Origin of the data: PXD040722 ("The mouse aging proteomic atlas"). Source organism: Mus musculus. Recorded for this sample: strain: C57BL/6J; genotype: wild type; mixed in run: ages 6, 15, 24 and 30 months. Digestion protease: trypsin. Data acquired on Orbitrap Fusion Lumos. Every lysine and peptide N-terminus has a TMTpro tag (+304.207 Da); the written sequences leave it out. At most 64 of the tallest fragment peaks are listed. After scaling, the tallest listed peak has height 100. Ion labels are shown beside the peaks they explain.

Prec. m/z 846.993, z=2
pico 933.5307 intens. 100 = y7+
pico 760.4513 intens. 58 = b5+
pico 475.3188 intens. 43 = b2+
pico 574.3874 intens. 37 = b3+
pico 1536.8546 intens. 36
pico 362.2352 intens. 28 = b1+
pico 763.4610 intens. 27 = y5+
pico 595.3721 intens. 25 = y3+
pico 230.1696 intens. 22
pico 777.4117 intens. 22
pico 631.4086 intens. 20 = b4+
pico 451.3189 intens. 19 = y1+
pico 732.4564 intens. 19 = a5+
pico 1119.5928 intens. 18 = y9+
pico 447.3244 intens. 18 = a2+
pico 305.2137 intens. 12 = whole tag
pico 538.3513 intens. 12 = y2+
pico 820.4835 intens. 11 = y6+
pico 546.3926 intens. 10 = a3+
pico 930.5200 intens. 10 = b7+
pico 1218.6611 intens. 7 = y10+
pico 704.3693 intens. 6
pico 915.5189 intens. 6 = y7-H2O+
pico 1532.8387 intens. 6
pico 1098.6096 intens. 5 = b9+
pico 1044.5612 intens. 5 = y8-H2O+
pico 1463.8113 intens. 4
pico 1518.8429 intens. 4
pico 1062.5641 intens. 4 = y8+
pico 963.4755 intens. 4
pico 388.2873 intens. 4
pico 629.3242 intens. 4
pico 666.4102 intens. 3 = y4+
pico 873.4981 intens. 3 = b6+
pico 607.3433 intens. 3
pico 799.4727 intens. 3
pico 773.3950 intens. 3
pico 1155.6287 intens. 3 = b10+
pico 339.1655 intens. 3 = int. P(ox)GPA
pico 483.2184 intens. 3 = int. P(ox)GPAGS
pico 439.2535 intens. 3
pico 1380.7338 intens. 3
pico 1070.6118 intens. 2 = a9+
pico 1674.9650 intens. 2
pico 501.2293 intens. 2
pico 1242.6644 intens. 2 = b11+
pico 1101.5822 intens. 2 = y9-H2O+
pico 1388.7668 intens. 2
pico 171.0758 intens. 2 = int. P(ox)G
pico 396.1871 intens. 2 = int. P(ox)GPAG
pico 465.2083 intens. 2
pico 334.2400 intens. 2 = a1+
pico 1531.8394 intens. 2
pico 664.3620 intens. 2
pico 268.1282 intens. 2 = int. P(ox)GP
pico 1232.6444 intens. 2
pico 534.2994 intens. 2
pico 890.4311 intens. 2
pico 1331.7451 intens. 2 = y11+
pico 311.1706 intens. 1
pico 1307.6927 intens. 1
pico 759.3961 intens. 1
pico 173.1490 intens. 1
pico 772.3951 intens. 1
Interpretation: GLVGEP(ox)GPAGSK
ID confidence: fairly high, 90%
PTMs: oxidation on P6 | Bonds covered: 11 of 11 | From protein: Collagen alpha-2(I) chain (Col1a2, Q01149) | Taxon: Mus musculus | Residues whose order the peaks leave open: none